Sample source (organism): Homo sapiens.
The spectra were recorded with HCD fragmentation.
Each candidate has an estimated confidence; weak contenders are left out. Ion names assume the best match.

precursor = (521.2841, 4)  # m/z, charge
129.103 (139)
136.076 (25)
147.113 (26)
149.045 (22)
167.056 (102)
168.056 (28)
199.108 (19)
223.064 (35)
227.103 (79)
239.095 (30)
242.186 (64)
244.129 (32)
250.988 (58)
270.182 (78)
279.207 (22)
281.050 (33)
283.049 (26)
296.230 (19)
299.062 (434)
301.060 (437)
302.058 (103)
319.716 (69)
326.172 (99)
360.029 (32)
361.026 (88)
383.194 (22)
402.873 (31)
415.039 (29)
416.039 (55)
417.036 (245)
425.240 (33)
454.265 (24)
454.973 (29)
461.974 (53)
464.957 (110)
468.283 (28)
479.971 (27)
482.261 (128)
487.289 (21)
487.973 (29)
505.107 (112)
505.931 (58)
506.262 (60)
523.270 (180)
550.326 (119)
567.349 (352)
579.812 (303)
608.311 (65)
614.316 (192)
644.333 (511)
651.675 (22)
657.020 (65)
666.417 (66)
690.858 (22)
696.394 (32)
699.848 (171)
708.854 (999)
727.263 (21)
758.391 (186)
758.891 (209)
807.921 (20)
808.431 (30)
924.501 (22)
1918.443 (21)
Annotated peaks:
523.270 → y8^2
579.812 → y9^2 +L
644.333 → y10^2 +E
708.854 → y11^2 +E
758.391 → y12^2 +V
505.931 → y12^3
807.921 → y13^2 +V
614.316 → y15^3 +PE
657.020 → y16^3 +K
242.186 → b2 +LK
468.283 → b4 +PE
567.349 → b5 +V
666.417 → b6 +V
924.501 → b8 +EE
699.848 → y11-H2O^2
550.326 → b5-NH3
199.108 → PE-CO internal
227.103 → PE internal
326.172 → PEV internal
425.240 → PEVV internal
454.265 → KPEV internal
136.076 → Imm-Y
506.262 → y12^3+i
758.891 → y12^2+i
Candidates:
- LKPEVVEELTRKTYFTE, probability 0.99
Chemical formula: C95H152N22O30
Theoretical neutral mass: 2081.1045 Da
Backbone bonds with an ion: 8 of 16
Source protein: Neuronal calcium sensor 1 (NCS1, P62166)
Position in protein: 8-24
Observed mass: 2081.107 Da